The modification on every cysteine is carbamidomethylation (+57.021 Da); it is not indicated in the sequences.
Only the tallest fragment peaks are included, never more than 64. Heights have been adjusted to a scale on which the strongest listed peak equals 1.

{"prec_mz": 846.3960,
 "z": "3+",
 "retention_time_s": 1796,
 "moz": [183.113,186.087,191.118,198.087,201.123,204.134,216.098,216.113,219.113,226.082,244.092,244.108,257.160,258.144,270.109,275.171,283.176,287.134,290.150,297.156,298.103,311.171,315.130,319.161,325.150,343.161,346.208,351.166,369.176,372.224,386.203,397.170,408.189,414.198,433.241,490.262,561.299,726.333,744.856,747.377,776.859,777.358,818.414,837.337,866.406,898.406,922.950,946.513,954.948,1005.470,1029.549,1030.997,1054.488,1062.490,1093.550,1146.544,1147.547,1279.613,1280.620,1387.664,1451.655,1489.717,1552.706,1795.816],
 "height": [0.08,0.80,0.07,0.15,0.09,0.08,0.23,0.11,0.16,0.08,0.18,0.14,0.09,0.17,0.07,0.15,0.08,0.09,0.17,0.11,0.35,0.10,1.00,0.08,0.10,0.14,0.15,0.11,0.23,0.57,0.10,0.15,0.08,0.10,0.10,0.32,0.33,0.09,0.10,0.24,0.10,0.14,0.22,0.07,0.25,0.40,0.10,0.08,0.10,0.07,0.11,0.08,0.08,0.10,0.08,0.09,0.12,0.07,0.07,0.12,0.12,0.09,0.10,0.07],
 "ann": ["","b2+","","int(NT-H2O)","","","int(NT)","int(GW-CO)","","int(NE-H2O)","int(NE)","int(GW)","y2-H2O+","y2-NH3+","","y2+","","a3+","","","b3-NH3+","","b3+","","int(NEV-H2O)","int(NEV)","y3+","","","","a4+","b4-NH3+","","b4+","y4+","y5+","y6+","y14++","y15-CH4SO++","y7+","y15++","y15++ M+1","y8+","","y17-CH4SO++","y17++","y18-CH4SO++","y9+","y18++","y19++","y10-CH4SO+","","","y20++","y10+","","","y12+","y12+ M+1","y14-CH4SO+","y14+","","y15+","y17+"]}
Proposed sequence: ANEVNTIGWTGDADM[Oxidation]KAWAGSAQK (very strong)
Molecular formula: C108H165N31O38S | Mass error: +0.4 ppm | Backbone bonds with an ion: 18 of 23 | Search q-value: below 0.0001

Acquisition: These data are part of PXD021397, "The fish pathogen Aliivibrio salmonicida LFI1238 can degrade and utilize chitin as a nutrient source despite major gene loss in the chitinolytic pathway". Taxon: Aliivibrio salmonicida LFI1238. The sample: strain: LFI1238; medium: minimal medium with 1% beta-chitin as sole carbon source; time: mid-exponential phase. Digest: trypsin. Fragmentation was carried out by HCD, with Q Exactive as the instrument.